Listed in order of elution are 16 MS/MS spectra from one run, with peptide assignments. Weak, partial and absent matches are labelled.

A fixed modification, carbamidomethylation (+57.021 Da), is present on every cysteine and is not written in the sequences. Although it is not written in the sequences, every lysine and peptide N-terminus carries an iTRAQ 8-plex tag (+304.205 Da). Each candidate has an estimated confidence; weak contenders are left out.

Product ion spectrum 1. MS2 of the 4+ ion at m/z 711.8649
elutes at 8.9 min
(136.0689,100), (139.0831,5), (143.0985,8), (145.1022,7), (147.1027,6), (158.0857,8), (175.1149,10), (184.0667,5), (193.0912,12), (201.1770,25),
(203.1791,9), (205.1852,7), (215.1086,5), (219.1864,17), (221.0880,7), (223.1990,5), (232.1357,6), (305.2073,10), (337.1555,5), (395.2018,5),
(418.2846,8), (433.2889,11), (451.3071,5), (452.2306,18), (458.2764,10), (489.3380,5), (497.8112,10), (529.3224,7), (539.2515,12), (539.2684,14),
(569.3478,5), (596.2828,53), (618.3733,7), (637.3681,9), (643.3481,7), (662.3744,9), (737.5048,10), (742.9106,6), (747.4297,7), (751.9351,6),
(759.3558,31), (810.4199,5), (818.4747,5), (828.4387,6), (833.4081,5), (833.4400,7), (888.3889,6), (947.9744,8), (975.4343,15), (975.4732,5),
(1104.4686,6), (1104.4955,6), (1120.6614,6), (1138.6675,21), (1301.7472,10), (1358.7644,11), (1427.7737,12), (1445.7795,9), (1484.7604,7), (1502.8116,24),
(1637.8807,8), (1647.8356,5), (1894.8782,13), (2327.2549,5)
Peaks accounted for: 458.28 -> y4, 529.32 -> y5 +A, 643.35 -> y6 +N, 828.44 -> y8 +NA, 489.34 -> b2 +LA, 618.37 -> b3 +E, 747.43 -> b4 +E, 818.47 -> b5 +A, 810.42 -> y8-H2O
Shortlist:
- LAEEAQANSRPGGSESQNANAPVSR - strong
Molecular formula: C108[13C]7H190N39[15N]O44
Precursor mass error: +8.4 ppm
Precursor neutral mass: 2843.430 Da
Residues the ladder does not order: L1-A2, Q6-Q17, N18-A19, P22-R25

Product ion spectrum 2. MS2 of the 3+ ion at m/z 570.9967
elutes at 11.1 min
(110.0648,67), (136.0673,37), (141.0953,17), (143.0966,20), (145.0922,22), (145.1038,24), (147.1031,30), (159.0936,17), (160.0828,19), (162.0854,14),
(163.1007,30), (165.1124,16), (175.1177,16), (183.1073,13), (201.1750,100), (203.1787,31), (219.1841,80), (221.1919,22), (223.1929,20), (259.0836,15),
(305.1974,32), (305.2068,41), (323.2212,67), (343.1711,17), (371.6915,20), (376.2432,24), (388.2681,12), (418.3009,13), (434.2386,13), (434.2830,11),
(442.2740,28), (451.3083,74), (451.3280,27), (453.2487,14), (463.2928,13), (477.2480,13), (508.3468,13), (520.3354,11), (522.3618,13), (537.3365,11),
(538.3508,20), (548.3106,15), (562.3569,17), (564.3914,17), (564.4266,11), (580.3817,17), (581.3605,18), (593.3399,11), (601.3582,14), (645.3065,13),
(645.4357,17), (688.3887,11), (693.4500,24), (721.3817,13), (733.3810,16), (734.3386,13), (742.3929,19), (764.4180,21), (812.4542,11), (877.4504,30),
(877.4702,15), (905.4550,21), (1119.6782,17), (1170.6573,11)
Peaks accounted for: 451.33 -> y1 +K, 564.39 -> y2 +I, 693.45 -> y3 +E, 442.27 -> b1 +H, 742.39 -> b4 +QDG, 371.69 -> b4^2+, 905.46 -> b5 +Y, 434.28 -> y1-NH3, 877.45 -> a5
Shortlist:
- HQDGYIEIK - weak
Precursor neutral mass: 1709.968 Da

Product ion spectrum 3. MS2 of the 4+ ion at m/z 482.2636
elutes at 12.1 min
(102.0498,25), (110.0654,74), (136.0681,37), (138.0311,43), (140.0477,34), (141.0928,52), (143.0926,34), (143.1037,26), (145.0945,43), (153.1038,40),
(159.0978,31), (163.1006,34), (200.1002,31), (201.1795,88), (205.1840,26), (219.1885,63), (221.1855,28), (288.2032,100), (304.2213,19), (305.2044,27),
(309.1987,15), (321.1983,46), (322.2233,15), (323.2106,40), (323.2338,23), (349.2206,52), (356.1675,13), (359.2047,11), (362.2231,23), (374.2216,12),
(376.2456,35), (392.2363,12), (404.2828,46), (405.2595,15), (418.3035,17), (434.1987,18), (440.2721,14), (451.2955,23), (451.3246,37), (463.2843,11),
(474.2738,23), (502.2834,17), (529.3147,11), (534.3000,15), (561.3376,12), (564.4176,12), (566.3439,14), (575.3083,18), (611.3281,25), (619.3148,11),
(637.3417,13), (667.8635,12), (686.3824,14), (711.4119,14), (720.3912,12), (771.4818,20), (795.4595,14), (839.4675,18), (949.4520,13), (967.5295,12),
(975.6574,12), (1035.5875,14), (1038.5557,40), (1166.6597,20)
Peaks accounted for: none
Shortlist: unassigned
Precursor neutral mass: 1925.025 Da

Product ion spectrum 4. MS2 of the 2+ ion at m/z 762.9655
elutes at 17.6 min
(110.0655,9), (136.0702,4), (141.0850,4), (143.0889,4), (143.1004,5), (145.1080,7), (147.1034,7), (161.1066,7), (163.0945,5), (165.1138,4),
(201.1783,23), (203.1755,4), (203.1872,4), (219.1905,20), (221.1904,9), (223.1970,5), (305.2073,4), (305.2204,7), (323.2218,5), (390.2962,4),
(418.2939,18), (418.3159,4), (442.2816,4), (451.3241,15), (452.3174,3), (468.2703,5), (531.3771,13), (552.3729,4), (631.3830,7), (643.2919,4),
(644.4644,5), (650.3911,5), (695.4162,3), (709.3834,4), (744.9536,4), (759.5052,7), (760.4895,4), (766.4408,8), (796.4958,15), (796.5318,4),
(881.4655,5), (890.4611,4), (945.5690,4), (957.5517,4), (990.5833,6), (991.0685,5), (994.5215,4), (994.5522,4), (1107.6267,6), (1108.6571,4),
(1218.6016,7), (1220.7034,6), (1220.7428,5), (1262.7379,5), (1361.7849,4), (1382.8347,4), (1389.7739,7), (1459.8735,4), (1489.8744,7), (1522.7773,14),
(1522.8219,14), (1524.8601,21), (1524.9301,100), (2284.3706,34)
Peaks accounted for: none
Shortlist: unassigned
Precursor neutral mass: 1523.916 Da

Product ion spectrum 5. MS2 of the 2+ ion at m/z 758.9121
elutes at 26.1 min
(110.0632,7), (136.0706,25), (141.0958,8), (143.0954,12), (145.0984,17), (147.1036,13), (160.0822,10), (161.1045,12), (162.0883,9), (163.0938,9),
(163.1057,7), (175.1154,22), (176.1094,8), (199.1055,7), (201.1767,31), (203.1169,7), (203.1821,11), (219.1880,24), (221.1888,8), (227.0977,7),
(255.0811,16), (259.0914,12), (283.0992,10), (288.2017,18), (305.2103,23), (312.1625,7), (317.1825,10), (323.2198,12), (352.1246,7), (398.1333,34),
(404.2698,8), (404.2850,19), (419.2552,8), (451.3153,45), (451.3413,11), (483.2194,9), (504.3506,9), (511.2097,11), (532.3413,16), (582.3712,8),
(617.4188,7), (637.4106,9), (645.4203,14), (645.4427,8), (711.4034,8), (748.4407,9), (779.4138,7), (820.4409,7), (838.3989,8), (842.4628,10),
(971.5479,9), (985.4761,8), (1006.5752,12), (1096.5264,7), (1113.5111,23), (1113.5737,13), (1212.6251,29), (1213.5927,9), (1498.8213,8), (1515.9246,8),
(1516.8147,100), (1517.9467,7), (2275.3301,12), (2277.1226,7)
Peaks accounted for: 288.20 -> y2 +IR, 838.40 -> y6, 985.48 -> y7 +F, 1113.51 -> y8 +Q, 404.29 -> b1 +V, 532.34 -> b2 +Q, 842.46 -> b4 +FY, 504.35 -> a2
Shortlist:
- VQFYEEEIR - moderate
Precursor neutral mass: 1515.810 Da

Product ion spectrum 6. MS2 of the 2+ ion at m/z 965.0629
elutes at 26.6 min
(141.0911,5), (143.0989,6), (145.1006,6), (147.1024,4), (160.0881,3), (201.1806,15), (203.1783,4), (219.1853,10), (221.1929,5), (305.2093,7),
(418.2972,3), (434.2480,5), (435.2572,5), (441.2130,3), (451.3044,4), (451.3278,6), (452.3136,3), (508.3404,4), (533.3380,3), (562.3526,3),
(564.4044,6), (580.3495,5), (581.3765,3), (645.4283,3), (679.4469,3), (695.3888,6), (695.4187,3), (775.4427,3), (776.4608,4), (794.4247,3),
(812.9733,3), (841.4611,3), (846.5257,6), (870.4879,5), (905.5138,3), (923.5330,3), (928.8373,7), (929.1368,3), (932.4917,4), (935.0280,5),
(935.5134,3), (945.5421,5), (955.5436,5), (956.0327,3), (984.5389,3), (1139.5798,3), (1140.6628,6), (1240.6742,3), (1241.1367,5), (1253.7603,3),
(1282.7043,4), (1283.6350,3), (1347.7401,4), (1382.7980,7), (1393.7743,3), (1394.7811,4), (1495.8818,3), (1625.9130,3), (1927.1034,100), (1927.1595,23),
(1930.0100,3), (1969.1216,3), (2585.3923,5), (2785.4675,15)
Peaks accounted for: none
Shortlist: none found
Precursor neutral mass: 1928.111 Da

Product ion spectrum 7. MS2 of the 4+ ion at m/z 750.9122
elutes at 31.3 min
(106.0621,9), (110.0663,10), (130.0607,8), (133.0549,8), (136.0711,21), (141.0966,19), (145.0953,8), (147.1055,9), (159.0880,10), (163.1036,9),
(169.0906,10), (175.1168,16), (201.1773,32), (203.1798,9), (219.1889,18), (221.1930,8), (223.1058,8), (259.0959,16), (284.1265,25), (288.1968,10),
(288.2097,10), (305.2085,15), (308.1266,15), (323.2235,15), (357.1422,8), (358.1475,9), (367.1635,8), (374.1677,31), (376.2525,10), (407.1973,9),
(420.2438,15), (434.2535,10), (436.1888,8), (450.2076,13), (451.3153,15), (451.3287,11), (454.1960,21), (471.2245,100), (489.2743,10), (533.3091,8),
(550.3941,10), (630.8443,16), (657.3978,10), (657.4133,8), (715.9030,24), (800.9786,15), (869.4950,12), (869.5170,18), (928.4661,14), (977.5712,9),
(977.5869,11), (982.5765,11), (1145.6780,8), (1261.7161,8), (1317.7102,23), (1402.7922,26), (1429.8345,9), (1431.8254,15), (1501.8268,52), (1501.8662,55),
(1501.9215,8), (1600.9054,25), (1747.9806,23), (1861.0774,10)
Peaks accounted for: none
Shortlist: no confident match
Precursor neutral mass: 2999.620 Da

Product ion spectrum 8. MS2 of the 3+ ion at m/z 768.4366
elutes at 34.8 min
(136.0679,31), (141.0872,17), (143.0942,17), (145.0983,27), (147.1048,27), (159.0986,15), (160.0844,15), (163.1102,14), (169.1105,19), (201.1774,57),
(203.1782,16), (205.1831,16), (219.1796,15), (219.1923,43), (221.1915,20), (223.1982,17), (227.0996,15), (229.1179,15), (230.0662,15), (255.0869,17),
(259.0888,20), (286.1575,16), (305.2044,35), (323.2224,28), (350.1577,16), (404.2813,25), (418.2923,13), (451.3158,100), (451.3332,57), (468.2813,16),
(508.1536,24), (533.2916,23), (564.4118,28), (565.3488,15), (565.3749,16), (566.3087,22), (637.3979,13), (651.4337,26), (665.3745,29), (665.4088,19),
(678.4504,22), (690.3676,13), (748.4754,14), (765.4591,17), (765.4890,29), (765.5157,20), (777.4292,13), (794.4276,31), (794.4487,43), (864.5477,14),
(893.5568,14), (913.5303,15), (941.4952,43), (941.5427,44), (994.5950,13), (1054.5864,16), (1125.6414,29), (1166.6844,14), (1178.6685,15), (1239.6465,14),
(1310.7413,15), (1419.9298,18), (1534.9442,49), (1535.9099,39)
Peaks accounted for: none
Shortlist: none found
Precursor neutral mass: 2302.288 Da

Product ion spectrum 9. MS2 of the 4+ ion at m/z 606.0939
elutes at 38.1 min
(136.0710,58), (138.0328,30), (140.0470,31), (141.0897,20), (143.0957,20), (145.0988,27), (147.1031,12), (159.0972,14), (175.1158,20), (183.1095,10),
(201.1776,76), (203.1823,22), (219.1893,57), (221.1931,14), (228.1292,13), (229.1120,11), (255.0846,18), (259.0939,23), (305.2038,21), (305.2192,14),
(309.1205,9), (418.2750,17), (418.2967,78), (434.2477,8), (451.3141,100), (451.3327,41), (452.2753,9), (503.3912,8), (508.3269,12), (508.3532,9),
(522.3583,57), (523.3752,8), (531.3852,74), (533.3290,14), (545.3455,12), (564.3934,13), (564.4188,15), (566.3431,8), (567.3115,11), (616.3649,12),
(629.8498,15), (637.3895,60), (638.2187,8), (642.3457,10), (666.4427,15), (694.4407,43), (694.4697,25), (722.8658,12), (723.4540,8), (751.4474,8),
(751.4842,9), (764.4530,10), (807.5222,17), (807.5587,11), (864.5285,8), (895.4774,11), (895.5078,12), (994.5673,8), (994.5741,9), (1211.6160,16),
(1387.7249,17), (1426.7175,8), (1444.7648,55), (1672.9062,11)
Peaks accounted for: 451.31 -> y1 +K, 895.51 -> y5, 994.57 -> y6 +V, 418.30 -> b1 +L, 531.39 -> b2 +L, 694.44 -> b3 +Y, 807.52 -> b4 +L, 1426.72 -> b10, 503.39 -> a2, 666.44 -> a3
Shortlist:
- LLYLDQMGGMVIPM[Oxidation]SK via the M+1 peak - weak
- ALFATETFAMGLNMPAK - very weak
More than one peptide fits the precursor and some of the fragments.
Precursor neutral mass: 2420.346 Da (M+1 peak)

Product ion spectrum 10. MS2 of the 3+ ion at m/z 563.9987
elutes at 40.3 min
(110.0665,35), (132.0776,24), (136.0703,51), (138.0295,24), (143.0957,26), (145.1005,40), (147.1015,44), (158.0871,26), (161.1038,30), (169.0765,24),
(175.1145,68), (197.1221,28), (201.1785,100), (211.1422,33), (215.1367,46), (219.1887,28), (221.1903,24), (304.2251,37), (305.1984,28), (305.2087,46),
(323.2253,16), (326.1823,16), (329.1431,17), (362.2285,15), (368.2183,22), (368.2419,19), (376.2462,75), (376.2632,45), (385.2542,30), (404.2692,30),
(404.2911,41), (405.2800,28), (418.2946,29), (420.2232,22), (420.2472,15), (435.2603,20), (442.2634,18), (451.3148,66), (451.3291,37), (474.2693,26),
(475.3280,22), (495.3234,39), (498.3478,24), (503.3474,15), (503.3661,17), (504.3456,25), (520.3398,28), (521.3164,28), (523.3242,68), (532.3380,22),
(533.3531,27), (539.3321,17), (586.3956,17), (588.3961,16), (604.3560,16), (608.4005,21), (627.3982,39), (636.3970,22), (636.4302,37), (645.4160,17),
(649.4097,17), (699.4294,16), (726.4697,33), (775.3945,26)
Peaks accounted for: 385.25 -> y3 +PIR, 498.35 -> y4 +L, 376.25 -> b1 +A, 523.32 -> b2 +F, 636.40 -> b3 +L, 495.32 -> a2, 608.40 -> a3, 305.21 -> intact tag
Shortlist:
- AFLVNDVELPIR - very weak
Precursor neutral mass: 1688.974 Da

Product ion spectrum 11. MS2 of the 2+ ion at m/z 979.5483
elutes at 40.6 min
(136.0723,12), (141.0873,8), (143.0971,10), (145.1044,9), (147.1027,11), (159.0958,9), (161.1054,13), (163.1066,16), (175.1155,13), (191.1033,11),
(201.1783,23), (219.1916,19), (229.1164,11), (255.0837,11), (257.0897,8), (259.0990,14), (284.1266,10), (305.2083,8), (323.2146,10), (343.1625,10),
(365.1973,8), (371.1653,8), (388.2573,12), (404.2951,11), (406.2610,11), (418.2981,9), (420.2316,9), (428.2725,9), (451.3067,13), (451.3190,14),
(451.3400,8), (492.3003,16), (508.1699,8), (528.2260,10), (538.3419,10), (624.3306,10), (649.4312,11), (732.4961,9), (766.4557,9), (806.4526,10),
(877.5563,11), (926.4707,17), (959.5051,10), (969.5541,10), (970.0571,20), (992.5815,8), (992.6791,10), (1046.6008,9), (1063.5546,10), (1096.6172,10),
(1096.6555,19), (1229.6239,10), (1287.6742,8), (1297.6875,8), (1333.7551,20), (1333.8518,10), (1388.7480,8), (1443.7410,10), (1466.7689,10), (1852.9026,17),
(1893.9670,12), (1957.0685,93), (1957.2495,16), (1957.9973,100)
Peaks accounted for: none
Shortlist: none found
Precursor neutral mass: 1957.082 Da

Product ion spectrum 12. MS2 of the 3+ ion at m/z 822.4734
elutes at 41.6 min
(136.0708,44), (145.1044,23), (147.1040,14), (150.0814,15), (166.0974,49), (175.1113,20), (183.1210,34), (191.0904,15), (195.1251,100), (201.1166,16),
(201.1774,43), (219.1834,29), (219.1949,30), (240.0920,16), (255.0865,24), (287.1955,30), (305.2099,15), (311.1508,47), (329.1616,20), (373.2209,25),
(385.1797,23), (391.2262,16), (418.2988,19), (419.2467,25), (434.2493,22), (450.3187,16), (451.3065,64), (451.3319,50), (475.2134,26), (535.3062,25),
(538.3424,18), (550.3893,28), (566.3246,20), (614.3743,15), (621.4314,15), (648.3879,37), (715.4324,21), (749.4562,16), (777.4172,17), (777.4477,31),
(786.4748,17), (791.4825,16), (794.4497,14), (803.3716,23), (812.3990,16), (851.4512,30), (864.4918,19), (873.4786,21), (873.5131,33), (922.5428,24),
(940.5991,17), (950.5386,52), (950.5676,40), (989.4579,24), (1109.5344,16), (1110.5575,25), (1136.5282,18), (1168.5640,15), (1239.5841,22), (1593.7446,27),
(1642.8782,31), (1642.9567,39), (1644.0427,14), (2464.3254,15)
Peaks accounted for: 550.39 -> y2 +VK, 621.43 -> y3 +A, 940.60 -> y6 +ATF, 566.32 -> b2 +NF, 794.45 -> b4 +ID, 851.45 -> b5 +G, 950.54 -> b6 +V, 777.42 -> b4-NH3, 538.34 -> a2, 922.54 -> a6
Shortlist:
- NFIDGVPTFETATFAVK - moderate
Precursor neutral mass: 2464.398 Da
Probable second peptide in the scan: ETIESMDEQNLSATYK, 3+, precursor 823.10. Ions: 535.31 -> b2, 648.39 -> b3, 715.43 -> y3, 786.47 -> y4, 1239.58 -> b8

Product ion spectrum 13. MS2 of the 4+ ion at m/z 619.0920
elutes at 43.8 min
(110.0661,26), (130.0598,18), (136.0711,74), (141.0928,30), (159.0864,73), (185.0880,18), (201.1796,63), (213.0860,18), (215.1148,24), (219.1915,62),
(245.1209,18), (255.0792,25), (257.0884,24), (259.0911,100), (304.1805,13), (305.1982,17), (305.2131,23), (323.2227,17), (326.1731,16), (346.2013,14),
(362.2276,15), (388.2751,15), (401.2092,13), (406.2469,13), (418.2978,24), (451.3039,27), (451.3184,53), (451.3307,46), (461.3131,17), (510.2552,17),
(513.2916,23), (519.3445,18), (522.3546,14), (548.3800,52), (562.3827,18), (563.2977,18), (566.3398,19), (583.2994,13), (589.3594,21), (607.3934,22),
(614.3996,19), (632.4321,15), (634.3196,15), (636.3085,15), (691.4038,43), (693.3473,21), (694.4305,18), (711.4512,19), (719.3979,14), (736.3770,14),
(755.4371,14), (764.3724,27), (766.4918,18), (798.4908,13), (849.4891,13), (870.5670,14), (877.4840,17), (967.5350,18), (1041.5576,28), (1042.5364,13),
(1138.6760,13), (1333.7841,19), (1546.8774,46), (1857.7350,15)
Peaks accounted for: none
Shortlist: unidentified
Precursor neutral mass: 2472.339 Da

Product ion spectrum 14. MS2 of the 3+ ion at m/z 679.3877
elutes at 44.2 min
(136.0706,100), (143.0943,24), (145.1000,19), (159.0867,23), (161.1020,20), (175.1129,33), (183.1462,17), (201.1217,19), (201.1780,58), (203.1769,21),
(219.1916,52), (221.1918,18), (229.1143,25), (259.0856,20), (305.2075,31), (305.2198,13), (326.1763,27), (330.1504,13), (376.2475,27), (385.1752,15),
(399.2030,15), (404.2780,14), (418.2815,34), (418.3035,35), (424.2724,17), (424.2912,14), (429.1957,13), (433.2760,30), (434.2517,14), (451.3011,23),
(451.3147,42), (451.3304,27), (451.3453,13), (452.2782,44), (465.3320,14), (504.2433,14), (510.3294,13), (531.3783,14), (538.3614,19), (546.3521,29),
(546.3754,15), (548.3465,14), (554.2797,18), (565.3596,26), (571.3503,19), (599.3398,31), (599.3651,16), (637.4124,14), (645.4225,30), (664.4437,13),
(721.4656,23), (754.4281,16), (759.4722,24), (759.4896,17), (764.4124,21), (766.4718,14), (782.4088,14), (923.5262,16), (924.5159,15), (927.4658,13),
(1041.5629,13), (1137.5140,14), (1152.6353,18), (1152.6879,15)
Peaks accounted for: 451.31 -> y1 +K, 565.36 -> y2 +N, 452.28 -> b1 +F, 599.34 -> b2 +F, 924.52 -> b5 +PLD, 1152.64 -> b7 +ID, 434.25 -> y5-NH3^2+, 424.29 -> a1, 571.35 -> a2
Shortlist:
- FFPLDIDYGVNK - moderate
Precursor neutral mass: 2035.141 Da

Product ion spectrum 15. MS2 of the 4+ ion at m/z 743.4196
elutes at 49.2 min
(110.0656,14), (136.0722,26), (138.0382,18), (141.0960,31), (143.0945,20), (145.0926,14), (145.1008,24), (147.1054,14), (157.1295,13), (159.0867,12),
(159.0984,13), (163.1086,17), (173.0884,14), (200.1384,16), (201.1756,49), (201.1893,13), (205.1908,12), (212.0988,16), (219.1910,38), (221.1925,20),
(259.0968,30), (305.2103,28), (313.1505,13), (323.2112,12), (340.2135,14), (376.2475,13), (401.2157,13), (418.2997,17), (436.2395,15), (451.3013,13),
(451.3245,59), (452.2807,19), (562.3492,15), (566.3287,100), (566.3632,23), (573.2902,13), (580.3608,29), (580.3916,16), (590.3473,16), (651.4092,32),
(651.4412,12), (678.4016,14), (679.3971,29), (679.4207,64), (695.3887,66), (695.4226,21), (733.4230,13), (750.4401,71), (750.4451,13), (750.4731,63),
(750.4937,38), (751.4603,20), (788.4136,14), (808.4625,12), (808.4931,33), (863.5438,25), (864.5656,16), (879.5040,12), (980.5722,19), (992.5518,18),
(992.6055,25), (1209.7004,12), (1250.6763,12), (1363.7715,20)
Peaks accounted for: none
Shortlist: unidentified
Precursor neutral mass: 2969.649 Da

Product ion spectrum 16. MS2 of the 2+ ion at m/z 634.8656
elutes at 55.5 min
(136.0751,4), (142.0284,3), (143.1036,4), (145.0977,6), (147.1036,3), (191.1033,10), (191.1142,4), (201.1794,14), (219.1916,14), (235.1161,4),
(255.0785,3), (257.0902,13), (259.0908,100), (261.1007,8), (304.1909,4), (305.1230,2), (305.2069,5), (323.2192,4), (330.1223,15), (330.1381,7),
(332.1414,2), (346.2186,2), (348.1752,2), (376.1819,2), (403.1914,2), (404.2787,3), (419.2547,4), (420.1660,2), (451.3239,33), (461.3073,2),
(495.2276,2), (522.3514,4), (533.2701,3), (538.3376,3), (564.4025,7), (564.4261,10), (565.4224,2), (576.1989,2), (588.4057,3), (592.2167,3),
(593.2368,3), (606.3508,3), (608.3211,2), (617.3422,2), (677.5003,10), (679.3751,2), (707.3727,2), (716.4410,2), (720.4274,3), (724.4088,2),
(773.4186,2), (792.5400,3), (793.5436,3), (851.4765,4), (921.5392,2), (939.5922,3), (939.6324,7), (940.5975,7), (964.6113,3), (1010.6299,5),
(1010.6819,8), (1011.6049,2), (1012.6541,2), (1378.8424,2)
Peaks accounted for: none
Shortlist: unassigned
Precursor neutral mass: 1267.717 Da

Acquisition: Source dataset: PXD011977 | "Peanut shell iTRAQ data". This sample is of Arachis hypogaea origin. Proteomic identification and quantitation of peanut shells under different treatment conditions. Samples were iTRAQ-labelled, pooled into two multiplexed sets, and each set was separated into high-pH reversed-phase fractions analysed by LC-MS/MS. Sample conditions: run type: fraction series; material: shell; extract: high-pH reversed-phase peptide fraction; itraq channels: mixed treatment conditions. The peptides result from digestion with trypsin. The data come from TripleTOF 5600.